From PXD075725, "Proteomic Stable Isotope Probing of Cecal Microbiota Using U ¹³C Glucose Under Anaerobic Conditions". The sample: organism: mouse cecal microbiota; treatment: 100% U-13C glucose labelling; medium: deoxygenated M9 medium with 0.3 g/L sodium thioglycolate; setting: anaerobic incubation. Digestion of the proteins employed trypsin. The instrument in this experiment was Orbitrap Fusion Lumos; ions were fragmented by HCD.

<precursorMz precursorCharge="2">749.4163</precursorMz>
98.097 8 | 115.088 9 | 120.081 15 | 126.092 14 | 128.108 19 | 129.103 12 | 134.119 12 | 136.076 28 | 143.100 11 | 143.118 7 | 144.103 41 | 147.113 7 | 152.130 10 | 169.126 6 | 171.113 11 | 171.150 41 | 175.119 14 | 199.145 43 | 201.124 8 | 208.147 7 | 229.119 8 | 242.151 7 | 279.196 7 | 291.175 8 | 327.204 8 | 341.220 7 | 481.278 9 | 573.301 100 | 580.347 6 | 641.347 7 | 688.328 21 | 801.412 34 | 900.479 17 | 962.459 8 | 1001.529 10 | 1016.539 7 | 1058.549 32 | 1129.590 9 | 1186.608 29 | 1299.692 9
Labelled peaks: {"int. IG-CO": 143.12, "int. IG": 171.11, "a2": 171.15, "y1": 175.12, "b2": 199.15, "int. TV": 201.12, "int. LD": 229.12, "int. IGA": 242.15, "int. VIGA": 341.22, "y5": 573.30, "b7-H2O": 580.35, "y13-H2O²⁺": 641.35, "y6": 688.33, "y7": 801.41, "y8": 900.48, "y9": 1001.53, "y10": 1058.55, "y11": 1129.59, "y12": 1186.61, "y13": 1299.69}
Interpretation: VVIGAGTVLDPETAR - confident, 99%
Molecular formula: C65H112N18O22 | Calculated monoisotopic mass: 1496.8199 Da | Intensity explained: 63%